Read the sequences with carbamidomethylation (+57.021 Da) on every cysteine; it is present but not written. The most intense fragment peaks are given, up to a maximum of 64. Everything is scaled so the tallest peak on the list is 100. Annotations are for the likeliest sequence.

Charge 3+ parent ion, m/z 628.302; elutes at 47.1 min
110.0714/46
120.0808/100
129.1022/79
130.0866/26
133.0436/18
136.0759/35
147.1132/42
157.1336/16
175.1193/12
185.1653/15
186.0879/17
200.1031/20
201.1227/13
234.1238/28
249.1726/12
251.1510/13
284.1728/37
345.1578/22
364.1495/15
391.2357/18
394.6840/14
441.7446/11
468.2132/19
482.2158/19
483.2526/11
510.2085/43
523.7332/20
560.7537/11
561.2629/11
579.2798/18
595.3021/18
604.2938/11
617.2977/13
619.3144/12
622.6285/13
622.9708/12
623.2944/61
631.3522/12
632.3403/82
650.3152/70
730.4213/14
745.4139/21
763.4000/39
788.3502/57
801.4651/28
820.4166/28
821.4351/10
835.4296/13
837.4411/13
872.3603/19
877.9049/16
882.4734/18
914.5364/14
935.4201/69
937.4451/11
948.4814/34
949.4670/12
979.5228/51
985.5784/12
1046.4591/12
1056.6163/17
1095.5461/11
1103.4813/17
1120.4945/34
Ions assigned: 110.0714 (imm(H)) | 120.0808 (imm(F)) | 129.1022 (y1-H2O+) | 130.0866 (y1-NH3+) | 133.0436 (imm(C(cam))) | 136.0759 (imm(Y)) | 147.1132 (y1+) | 186.0879 (internal-GQ) | 251.1510 (internal-LH) | 284.1728 (y2+) | 345.1578 (internal-CAL) | 364.1495 (internal-AYE) | 394.6840 (y6++) | 468.2132 (y7++) | 482.2158 (internal-CALH) | 523.7332 (y8-NH3++) | 560.7537 (y9++) | 561.2629 (b5-H2O+) | 579.2798 (b5+) | 617.2977 (y10++) | 622.6285 (prec-NH3+++) | 650.3152 (b6+) | 763.4000 (b7+) | 788.3502 (y6+) | 820.4166 (b8+) | 877.9049 (y15++) | 935.4201 (y7+) | 948.4814 (b9+) | 1046.4591 (y8-NH3+) | 1095.5461 (b10+) | 1103.4813 (y9-NH3+) | 1120.4945 (y9+)
ID: KSAYEALGQFCCALHK (0.99)
Mods: only the fixed ones; Molecular formula: C82H127N23O24S2; Explained intensity: 60%; Bond coverage: 9 of 15; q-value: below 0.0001; Protein match: Importin-4 (Ipo4, Q8VI75); Position in protein: 716-731; Precursor neutral mass: 1881.884 Da; Residues the ladder does not order: S2-E5, C11-L14

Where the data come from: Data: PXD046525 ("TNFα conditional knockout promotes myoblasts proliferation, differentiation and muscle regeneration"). Species: Mus musculus. The sample: material: primary myoblasts; genotype: floxed control (Tnf flox); time: 2 days differentiation; extract: cytoplasmic protein fraction. Enzyme: trypsin. The mass spectrometer used was Orbitrap Exploris 480, with HCD as the fragmentation method.